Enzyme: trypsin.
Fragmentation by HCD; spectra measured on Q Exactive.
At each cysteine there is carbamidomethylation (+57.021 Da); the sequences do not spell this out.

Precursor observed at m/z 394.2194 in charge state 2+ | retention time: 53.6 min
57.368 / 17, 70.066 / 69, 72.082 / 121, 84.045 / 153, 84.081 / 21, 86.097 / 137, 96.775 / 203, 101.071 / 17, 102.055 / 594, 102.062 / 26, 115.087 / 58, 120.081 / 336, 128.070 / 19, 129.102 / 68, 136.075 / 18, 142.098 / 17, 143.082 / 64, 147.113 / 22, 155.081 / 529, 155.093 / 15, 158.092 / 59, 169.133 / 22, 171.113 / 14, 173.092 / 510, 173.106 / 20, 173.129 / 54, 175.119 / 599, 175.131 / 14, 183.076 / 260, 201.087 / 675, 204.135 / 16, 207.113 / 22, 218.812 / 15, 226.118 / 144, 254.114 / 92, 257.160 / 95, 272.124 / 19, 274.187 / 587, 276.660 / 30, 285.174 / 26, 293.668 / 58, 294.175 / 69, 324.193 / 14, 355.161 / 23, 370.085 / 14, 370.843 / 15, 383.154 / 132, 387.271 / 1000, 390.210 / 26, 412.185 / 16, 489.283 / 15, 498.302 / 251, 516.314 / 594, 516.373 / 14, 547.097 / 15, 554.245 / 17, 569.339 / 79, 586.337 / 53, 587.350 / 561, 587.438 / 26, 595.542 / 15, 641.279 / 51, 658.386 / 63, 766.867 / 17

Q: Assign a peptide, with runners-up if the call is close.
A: EAAEIVR [almost certain, 99%]

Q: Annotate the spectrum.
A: 72.08 [imm. V] | 84.05 [imm. E-H2O] | 86.10 [imm. L/I] | 102.06 [a1] | 115.09 [AA-CO internal] | 143.08 [AA internal] | 158.09 [y1-NH3] | 173.09 [a2] | 175.12 [y1] | 183.08 [b2-H2O] | 201.09 [b2] | 254.11 [b3-H2O] | 257.16 [y2-NH3] | 272.12 [b3] | 274.19 [y2] | 285.17 [y5-H2O(2+)] | 294.18 [y5(2+)] | 383.15 [b4-H2O] | 387.27 [y3] | 498.30 [y4-H2O] | 516.31 [y4] | 569.34 [y5-H2O] | 587.35 [y5] | 658.39 [y6]

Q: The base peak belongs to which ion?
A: m/z: 387.271 | Ion: y3 | Description: the last 3 residues (IVR), charge 1+

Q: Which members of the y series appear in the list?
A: y1, y2, y3, y4, y5 and y6.